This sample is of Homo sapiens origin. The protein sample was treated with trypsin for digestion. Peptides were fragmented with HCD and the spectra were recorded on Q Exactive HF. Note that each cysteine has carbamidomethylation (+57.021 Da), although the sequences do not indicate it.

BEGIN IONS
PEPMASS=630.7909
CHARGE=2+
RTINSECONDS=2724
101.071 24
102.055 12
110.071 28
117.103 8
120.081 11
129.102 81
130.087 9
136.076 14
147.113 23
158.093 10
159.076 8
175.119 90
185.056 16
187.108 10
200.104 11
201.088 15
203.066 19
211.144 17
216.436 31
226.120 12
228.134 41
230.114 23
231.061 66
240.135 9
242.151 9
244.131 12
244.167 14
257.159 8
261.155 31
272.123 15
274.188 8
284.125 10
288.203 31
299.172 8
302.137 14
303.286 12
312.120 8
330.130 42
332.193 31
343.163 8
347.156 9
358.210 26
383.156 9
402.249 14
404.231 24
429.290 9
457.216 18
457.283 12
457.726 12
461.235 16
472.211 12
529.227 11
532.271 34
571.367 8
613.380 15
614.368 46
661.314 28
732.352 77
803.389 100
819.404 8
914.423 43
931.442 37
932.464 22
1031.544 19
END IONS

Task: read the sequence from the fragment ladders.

The precursor is at m/z 630.7909, its charge is 2+, and its neutral mass is 1259.567 Da.

Beginning at water plus a proton (19.018), read the y ions from the C-terminus:
y1 147.113: +128.095 = K
y2 261.155: +114.042 = N
y3 332.193: +71.038 = A
y4 461.235: +129.042 = E
y5 532.271: +71.036 = A
y6 661.314: +129.043 = E
y7 732.352: +71.038 = A
y8 803.389: +71.037 = A
y9 931.442: +128.053 = Q
Subtract the last y ion from the whole peptide (MH+): 329.13 = a stretch of undetermined residues

For the b series, read from the N-terminus and start from a proton (1.007):
b2 231.061: +230.054 = tentatively D + D
b3 330.130: +99.069 = V
b5 529.227: +199.097 = maybe A + Q; order not shown

That gives [230.054 Da]VQAAEAEANK; these steps do not settle the rest.

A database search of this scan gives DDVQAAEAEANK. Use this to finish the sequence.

DD weighs 230.054, for the gap of 230.054.
Whole peptide: calculated 1259.563 Da, measured 1259.567.

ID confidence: very strong
Fragment annotation: 101.07 Q immonium, 102.06 E immonium, 129.10 y1-H2O+, 130.09 y1-NH3+, 147.11 y1+, 200.10 int(QA), 201.09 int(AE), 203.07 a2+, 228.13 int(VQ), 231.06 b2+, 244.13 y2-NH3+, 261.16 y2+, 272.12 int(AAE), 299.17 int(VQA), 302.14 a3+, 312.12 b3-H2O+, 330.13 b3+, 332.19 y3+, 343.16 int(DVQ), 461.24 y4+, 529.23 b5+, 532.27 y5+, 661.31 y6+, 732.35 y7+, 803.39 y8+, 914.42 y9-NH3+, 931.44 y9+